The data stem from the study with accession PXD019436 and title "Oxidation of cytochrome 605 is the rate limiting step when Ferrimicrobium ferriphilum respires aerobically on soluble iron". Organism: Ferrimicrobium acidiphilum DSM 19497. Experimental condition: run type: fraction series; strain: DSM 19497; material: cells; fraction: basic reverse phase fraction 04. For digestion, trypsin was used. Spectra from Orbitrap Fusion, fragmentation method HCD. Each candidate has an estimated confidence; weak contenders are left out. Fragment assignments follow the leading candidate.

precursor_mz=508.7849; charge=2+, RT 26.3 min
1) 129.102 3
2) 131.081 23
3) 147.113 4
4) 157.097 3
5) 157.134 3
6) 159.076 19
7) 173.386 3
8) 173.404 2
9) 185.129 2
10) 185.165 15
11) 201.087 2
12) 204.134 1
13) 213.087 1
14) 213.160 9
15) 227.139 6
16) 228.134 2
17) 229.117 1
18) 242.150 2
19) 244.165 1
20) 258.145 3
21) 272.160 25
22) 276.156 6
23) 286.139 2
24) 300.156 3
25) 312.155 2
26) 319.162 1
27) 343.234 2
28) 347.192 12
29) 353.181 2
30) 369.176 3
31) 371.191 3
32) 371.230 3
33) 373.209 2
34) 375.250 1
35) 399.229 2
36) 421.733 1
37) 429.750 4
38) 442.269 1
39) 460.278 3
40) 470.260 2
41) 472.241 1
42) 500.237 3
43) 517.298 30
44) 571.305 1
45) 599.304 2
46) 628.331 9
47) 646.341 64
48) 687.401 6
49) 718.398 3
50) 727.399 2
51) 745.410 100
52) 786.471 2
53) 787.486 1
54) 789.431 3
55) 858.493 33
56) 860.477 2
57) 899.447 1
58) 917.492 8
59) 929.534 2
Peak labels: 129.102 [y1-H2O] | 131.081 [a2] | 147.113 [y1] | 157.134 [int(AI-CO)] | 159.076 [b2] | 185.129 [int(AI)] | 185.165 [int(IV-CO)] | 201.087 [int(AE)] | 213.160 [int(IV)] | 229.117 [int(VE)] | 242.150 [int(GLA)] | 244.165 [a3] | 258.145 [y2-H2O] | 272.160 [b3] | 276.156 [y2] | 286.139 [int(VEG)] | 300.156 [int(EGL)] | 343.234 [a4] | 347.192 [y3] | 371.191 [int(EGLA)] | 371.230 [b4] | 373.209 [y7^2] | 429.750 [y8^2] | 442.269 [y4-H2O] | 460.278 [y4] | 517.298 [y5] | 628.331 [y6-H2O] | 646.341 [y6] | 727.399 [y7-H2O] | 745.410 [y7] | 858.493 [y8] | 929.534 [y9]
Shortlist:
1. SAIVEGLAEK (prob. 99%)
Mods: none
Chemical formula: C44H77N11O16
Calculated monoisotopic mass: 1015.5550 Da
Explained intensity: 86%
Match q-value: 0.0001
Protein match: ATP-dependent Clp protease ATP-binding subunit ClpC1 (clpC1, A0A0D8FUM5)
Residues: 235-244
Protein's organism: Ferrimicrobium acidiphilum
Order not fixed by the main ion series: none
Probable co-eluting peptide: VGAATEVELK [z=2] - 157.097 [b2] | 228.134 [b3] | 718.398 [y6] | 789.431 [y7] | 860.477 [y8] | 917.492 [y9]